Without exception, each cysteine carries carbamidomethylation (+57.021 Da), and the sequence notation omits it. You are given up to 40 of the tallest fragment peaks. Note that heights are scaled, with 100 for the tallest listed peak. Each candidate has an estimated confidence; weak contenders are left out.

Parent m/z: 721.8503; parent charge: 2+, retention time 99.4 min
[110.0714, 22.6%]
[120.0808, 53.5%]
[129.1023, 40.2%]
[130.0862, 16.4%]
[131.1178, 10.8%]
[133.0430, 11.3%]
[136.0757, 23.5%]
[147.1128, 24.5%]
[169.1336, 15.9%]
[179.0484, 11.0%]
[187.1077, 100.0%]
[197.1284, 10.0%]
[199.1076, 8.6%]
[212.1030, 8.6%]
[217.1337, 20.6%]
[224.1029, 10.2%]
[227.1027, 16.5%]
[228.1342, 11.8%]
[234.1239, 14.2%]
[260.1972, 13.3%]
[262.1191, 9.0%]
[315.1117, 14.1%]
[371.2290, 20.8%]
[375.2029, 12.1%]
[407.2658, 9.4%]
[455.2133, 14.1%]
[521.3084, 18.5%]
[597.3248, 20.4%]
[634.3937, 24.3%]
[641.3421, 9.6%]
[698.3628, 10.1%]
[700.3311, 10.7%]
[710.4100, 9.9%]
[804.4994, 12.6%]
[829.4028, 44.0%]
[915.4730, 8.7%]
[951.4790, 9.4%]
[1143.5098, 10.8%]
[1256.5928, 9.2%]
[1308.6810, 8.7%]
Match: GHGIYLGMPGCLPA - 85%
Mods: only the fixed ones | Elemental formula: C64H99N17O17S2 | Intensity explained: 35% | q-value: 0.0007 | Protein's organism: Bos taurus | Observed mass: 1441.686 Da
Labelled peaks: 187.1077 is y2 | 829.4028 is b8 | 136.0757 is immonium Y | 110.0714 is immonium H | 315.1117 is int(PGC) | 133.0430 is immonium C(cam) | 1143.5098 is b11 | 698.3628 is b7 | 641.3421 is b6 | 1256.5928 is b12

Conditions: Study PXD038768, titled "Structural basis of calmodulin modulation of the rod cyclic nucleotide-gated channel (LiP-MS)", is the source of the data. Taxonomy: Bos taurus. Limited proteolysis coupled to mass spectrometry (LiP-MS) was used to map structural changes in the rod cyclic nucleotide-gated channel when it binds calmodulin, directly in native bovine rod outer segment membranes. Membrane suspensions were incubated with increasing amounts of calmodulin (0-3 ug) and briefly digested with proteinase K (LiP), or mock-treated with water as trypsin-only controls, in quadruplicates. The sample: material: rod outer segment membranes. The peptides result from digestion with trypsin. These are HCD spectra acquired on Orbitrap Exploris 480.